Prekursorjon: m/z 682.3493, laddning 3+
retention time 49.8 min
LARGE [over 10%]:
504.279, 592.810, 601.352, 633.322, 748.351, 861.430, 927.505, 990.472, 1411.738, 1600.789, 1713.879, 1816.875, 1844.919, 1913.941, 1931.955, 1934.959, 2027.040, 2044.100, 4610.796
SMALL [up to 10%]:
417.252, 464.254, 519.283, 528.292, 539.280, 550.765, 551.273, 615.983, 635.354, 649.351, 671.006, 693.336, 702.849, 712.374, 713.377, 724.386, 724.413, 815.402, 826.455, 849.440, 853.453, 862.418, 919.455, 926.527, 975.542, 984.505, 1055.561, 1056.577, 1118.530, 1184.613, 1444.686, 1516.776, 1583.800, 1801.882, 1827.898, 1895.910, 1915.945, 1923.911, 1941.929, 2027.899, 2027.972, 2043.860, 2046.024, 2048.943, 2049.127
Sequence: ISMIRPQTQEIDESIER (high, 99%)
PTMs: none | Calculated monoisotopic mass: 2044.0259 Da | Precursor error: +0.1 ppm | Precursor neutral mass: 2044.026 Da
Fragment annotation: [(417.252, "y(3)"), (464.254, "b(8)++"), (504.279, "y(4)"), (519.283, "b(9)-H2O++"), (528.292, "b(9)++"), (550.765, "y(9)-H2O++"), (592.810, "b(10)++"), (601.352, "b(5)"), (633.322, "y(5)"), (649.351, "b(11)++"), (748.351, "y(6)"), (826.455, "b(7)"), (861.430, "y(7)"), (927.505, "b(8)"), (990.472, "y(8)"), (1055.561, "b(9)"), (1118.530, "y(9)"), (1184.613, "b(10)"), (1444.686, "y(12)"), (1600.789, "y(13)"), (1713.879, "y(14)"), (1827.898, "y(15)-NH3"), (1844.919, "y(15)"), (1913.941, "y(16)-H2O"), (1931.955, "y(16)")]

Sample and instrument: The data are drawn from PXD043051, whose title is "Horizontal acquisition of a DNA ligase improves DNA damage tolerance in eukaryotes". The sample material stems from Adineta vaga. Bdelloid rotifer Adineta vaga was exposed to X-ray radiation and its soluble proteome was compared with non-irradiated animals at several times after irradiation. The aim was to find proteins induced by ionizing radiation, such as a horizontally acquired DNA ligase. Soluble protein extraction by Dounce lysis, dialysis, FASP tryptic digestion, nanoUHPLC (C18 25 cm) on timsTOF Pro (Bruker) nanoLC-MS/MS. Sample details: material: whole animal soluble protein extract. Proteolytic enzyme: trypsin. The instrument used was timsTOF Pro.